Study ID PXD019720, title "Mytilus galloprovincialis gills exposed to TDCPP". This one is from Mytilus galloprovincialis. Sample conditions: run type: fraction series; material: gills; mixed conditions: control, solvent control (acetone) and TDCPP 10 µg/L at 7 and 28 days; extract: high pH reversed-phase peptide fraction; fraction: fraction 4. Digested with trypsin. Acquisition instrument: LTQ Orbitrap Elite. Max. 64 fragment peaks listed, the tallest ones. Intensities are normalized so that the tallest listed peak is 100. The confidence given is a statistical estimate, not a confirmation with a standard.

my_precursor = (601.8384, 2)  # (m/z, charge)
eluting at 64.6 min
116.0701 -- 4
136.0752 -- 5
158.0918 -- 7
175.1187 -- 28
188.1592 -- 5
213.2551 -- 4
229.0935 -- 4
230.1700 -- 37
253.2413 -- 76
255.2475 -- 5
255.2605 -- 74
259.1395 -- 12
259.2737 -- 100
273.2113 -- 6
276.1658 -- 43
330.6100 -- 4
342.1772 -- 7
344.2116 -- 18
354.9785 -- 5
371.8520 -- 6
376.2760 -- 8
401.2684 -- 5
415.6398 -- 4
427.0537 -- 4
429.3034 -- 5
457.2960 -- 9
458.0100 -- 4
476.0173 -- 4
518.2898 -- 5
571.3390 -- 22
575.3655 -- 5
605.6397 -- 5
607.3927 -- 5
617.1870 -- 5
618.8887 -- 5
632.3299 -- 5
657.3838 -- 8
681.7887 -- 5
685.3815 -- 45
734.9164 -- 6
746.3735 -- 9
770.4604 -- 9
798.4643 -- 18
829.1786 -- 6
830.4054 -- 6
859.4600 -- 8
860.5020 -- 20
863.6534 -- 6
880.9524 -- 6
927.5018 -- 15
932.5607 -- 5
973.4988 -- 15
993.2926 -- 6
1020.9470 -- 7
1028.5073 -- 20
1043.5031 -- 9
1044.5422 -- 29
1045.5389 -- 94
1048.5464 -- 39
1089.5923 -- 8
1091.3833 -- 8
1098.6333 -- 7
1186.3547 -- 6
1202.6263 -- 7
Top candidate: (tmt)-NINNLETR
Match probability: 0.99
Calculated monoisotopic mass: 1201.6618 Da | Share of listed intensity explained: 31% | Backbone bonds with an ion: 7 of 7 | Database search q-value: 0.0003 | Taxon: Mytilus galloprovincialis | Order not fixed by the main ion series: none
Assignments:
175.1187 y1
276.1658 y2
518.2898 y4
632.3299 y5
746.3735 y6
859.4600 y7
344.2116 b1
457.2960 b2
571.3390 b3
685.3815 b4
798.4643 b5
927.5018 b6
158.0918 y1-NH3
259.1395 y2-NH3
429.3034 a2
657.3838 a4
342.1772 int INN
230.1700 whole tag